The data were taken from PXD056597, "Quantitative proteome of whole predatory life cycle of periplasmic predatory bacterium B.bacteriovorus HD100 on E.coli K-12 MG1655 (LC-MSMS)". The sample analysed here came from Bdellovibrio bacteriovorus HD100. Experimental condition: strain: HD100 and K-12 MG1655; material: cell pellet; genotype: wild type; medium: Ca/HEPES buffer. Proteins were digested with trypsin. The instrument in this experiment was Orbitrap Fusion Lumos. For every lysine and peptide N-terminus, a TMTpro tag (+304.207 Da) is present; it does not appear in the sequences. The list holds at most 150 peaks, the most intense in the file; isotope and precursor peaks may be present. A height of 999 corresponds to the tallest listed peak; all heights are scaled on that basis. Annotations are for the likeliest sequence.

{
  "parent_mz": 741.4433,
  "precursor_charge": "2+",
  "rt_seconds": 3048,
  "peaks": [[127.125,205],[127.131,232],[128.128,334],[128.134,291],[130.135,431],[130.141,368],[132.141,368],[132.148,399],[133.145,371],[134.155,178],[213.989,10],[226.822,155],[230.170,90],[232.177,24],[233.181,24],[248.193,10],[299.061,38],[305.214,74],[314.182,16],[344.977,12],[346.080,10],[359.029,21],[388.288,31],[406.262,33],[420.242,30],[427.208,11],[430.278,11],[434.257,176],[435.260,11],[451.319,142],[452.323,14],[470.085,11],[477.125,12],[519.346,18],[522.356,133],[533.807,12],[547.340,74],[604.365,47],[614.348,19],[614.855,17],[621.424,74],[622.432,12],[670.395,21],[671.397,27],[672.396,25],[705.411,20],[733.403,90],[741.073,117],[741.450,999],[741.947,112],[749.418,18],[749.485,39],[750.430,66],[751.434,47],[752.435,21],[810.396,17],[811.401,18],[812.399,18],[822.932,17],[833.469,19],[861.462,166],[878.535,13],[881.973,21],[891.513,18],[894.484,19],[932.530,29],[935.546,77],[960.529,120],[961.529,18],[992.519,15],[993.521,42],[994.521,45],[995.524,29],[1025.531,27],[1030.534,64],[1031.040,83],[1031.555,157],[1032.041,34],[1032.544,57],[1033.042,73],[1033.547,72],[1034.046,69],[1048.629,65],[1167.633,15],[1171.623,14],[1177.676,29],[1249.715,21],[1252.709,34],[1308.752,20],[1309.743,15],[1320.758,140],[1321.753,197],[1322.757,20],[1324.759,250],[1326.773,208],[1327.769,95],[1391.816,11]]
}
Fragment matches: 451.319 (y1+ +K); 522.356 (y2+ +A); 621.424 (y3+ +V); 749.485 (y4+ +Q); 935.546 (y6+ +GE); 1048.629 (y7+ +L); 434.257 (b1+ +E); 547.340 (b2+ +L); 604.365 (b3+ +G); 733.403 (b4+ +E); 861.462 (b5+ +Q); 960.529 (b6+ +V); 406.262 (a1+); 519.346 (a2+); 705.411 (a4+); 833.469 (a5+); 932.530 (a6+); 305.214 (tag ion); 127.125 (tag reporter); 127.131 (tag reporter); 128.128 (tag reporter); 128.134 (tag reporter); 130.135 (tag reporter); 130.141 (tag reporter); 132.141 (tag reporter); 132.148 (tag reporter); 133.145 (tag reporter); 134.155 (tag reporter); 435.260 (b1+ M+1); 452.323 (y1+ M+1); 622.432 (y3+ M+1); 961.529 (b6+ M+1)
Suggested sequence: ELGEQVAK (confidence 0.99)
Formula: C53[13C]14H114N12[15N]4O20
Calculated mass: 1480.8746 Da
Precursor mass error: -1.7 ppm
Matched intensity: 54%
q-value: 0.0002
Taxon: Bdellovibrio bacteriovorus
Residues the ladder does not order: none